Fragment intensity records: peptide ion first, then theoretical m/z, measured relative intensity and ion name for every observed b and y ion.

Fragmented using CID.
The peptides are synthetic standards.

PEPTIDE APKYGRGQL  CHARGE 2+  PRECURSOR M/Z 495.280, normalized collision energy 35
169.10 3 b2
297.19 5 b3
411.24 100 y7²⁺
429.73 11 b8²⁺
460.26 65 b4
473.28 3 y4
530.30 22 y5
673.38 2 b6
693.37 52 y6
821.46 15 y7

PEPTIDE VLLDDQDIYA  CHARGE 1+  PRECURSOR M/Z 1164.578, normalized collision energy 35
441.27 4 b4
556.30 2 b5
609.29 2 y5
684.36 16 b6
799.38 42 b7
839.34 2 y7
912.47 97 b8
952.43 6 y8
1075.53 100 b9

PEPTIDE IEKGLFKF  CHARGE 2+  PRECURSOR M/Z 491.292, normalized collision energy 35
166.09 27 y1
243.13 35 b2
294.18 18 y2
344.71 5 b6²⁺
370.23 43 y6²⁺
371.23 4 b3
408.75 75 b7²⁺
428.25 6 b4
434.75 24 y7²⁺
441.25 15 y3
541.33 18 b5
554.33 5 y4
611.36 59 y5
688.40 53 b6
739.45 100 y6
816.50 38 b7
868.49 19 y7